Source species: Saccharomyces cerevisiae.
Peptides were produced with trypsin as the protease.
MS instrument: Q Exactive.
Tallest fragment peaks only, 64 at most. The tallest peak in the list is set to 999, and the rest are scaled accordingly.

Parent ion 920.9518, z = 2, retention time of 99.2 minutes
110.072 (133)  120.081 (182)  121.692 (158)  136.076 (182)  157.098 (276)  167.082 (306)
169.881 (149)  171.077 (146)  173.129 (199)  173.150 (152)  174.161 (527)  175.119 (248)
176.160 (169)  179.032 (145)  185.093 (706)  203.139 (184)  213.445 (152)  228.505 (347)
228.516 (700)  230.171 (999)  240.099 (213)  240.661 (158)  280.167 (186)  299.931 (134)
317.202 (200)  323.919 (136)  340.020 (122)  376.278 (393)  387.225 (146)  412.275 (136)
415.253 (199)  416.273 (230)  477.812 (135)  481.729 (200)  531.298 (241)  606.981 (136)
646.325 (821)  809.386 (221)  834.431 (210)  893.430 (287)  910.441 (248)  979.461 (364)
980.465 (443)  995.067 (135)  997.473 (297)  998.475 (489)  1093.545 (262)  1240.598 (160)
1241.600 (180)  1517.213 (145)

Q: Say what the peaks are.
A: 136.076 imm Y | 203.139 y2 | 230.171 whole tag | 317.202 b1 | 387.225 y4 | 416.273 b2 | 531.298 b3 | 646.325 b4 | 809.386 b5 | 910.441 b6 | 979.461 b7-H2O | 980.465 b7-H2O isotope | 997.473 b7

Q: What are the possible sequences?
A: [TMT6plex]-SVDDYTSIEQSPSIA
Confidence: very high

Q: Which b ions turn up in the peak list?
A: b1, b2, b3, b4, b5, b6 and b7.

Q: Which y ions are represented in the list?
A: y2 and y4.

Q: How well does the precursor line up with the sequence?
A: That is an error of -2.7 ppm, since the calculated m/z is 920.9543.